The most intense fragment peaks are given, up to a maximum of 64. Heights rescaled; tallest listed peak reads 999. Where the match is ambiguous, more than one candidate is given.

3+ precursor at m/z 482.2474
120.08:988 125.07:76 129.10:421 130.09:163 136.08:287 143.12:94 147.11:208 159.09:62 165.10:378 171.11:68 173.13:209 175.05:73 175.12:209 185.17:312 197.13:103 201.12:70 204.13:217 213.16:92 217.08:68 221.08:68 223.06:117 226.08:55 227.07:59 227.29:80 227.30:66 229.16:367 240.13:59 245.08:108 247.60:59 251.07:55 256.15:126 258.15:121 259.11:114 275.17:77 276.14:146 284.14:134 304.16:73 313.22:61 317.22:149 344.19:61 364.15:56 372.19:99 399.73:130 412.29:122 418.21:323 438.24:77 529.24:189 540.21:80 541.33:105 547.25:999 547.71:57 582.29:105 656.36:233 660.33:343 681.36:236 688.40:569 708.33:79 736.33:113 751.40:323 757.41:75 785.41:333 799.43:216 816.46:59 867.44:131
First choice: KLAVEDEIENER 0.99
Chemical formula: C60H101N17O24; Precursor error: -0.1 ppm; Matched intensity: 27%; Bonds covered: 9 of 11; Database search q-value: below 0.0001; Observed mass: 1443.720 Da
Assigned peaks: y4 = 547.25; y5 = 660.33; b7 = 785.41; y3 = 418.21; b6 = 656.36; y1 = 175.12; y4-H2O = 529.24; b4 = 412.29; b5 = 541.33; a7 = 757.41; y2 = 304.16; b3 = 313.22

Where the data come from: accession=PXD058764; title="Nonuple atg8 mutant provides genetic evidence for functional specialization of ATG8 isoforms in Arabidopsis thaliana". Source organism: Arabidopsis thaliana. Conditions of this sample: strain: Col-0; material: seedlings, 7-day-old; extract: streptavidin pull-down of biotinylated proteins, on-bead trypsin digest. Proteins were proteolysed with trypsin. Instrument: Orbitrap Exploris 480, HCD.